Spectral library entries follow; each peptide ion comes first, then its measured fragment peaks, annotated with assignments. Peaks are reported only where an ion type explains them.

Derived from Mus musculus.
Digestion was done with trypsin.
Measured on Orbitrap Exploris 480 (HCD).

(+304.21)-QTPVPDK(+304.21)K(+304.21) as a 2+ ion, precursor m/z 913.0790
  305.217, 160 (cleaved tag)
  405.282, 174 (a1)
  433.276, 504 (b1)
  451.325, 144 (y1)
  506.330, 82 (a2)
  534.324, 441 (b2)
  548.360, 116 (y4(2+))
  702.454, 149 (a4)
  730.449, 217 (b4)
  883.629, 330 (y2)
  904.574, 190 (prec-17(2+))
  942.530, 177 (b6)
  1095.711, 999 (y4)
  1194.779, 83 (y5)
  1291.834, 435 (y6)
  1392.884, 214 (y7)
Match probability: 99%

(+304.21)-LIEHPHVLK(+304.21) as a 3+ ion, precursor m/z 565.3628
  207.126, 478 (int. HP-28)
  209.141, 97 (int. HV-28)
  235.121, 708 (int. HP)
  237.136, 73 (int. HV)
  305.216, 92 (cleaved tag)
  334.190, 134 (int. PHV)
  390.306, 107 (a1)
  399.249, 367 (b4(2+))
  400.772, 106 (y4(2+))
  418.301, 307 (b1)
  447.775, 65 (b5(2+))
  449.299, 82 (y5(2+))
  451.323, 310 (y1)
  516.305, 233 (b6(2+))
  531.386, 260 (b2)
  632.435, 100 (a3)
  660.430, 999 (b3)
  663.477, 431 (y3)
  769.495, 287 (a4)
  797.490, 546 (b4)
  800.537, 126 (y4)
  897.591, 156 (y5)
Match probability: 99%

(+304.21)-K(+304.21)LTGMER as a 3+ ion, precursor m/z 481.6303
  158.093, 174 (y1-17)
  175.120, 999 (y1)
  287.137, 111 (y2-17)
  369.264, 128 (b1(2+))
  492.227, 137 (y4)
  504.842, 331 (b4(2+))
  570.362, 197 (b5(2+))
  593.275, 148 (y5)
  706.361, 267 (y6)
Match probability: 99%

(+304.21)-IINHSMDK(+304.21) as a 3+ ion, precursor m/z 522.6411
  207.089, 38 (int. HS-18)
  224.116, 40 (int. NH-28)
  225.100, 76 (int. HS)
  252.111, 57 (int. NH)
  305.216, 181 (cleaved tag)
  383.235, 120 (b4-17(2+))
  390.306, 165 (a1)
  391.749, 170 (b4(2+))
  418.301, 437 (b1)
  426.260, 120 (b5-18(2+))
  435.265, 78 (b5(2+))
  451.323, 336 (y1)
  452.241, 40 (y5-18(2+))
  461.245, 54 (y5(2+))
  531.387, 355 (b2)
  566.351, 303 (y2)
  617.435, 130 (a3)
  645.430, 999 (b3)
  697.392, 390 (y3)
  766.415, 48 (y4-18)
  782.490, 39 (b4)
  784.426, 371 (y4)
  921.486, 40 (y5)
Match probability: 99%

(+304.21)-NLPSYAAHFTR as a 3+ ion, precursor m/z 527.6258
  120.082, 61 (imm(F))
  136.077, 999 (imm(Y))
  157.098, 55 (int. PS-28)
  167.083, 54 (int. PS-18)
  175.120, 173 (y1)
  185.093, 70 (int. PS)
  209.105, 101 (int. AH)
  257.142, 47 (int. HF-28)
  276.169, 80 (y2)
  280.142, 91 (int. AAH)
  280.653, 177 (y4(2+))
  285.137, 105 (int. HF)
  305.216, 89 (cleaved tag)
  316.171, 48 (y5(2+))
  351.690, 43 (y6(2+))
  356.174, 58 (int. AHF)
  391.265, 67 (a1)
  406.211, 44 (y3-17)
  419.260, 909 (b1)
  423.238, 259 (y3)
  504.350, 232 (a2)
  532.345, 837 (b2)
  543.270, 63 (y4-17)
  560.298, 309 (y4)
  631.335, 354 (y5)
  685.346, 40 (y6-17)
  688.437, 74 (a4)
  698.421, 259 (b4-18)
  702.373, 384 (y6)
  716.431, 336 (b4)
  865.437, 197 (y7)
  879.496, 61 (b5)
  950.534, 36 (b6)
  952.470, 330 (y8)
  1021.572, 38 (b7)
  1031.512, 38 (y9-18)
  1049.523, 257 (y9)
Match probability: 99%